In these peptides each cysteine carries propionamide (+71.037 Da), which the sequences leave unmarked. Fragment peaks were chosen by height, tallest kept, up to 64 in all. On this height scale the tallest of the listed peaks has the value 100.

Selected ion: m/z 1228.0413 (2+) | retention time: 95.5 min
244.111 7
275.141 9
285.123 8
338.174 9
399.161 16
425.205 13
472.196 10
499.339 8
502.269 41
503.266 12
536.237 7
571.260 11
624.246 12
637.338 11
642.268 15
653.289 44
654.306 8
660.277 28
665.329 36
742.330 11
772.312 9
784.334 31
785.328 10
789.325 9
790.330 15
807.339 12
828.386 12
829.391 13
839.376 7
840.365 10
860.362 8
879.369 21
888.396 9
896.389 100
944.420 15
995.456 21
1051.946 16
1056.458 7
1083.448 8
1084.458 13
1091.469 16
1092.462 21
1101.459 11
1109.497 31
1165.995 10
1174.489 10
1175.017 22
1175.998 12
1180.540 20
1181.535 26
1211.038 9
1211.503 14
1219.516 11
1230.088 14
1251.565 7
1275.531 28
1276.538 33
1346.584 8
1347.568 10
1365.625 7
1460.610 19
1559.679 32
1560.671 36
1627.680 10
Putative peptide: not identified

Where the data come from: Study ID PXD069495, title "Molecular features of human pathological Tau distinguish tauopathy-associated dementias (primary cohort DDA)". Material from Homo sapiens was analysed. The sample: material: cerebral cortex; clinical group: chronic traumatic encephalopathy; extract: sarkosyl-insoluble fraction. The peptides result from digestion with trypsin. Source instrument: timsTOF Pro.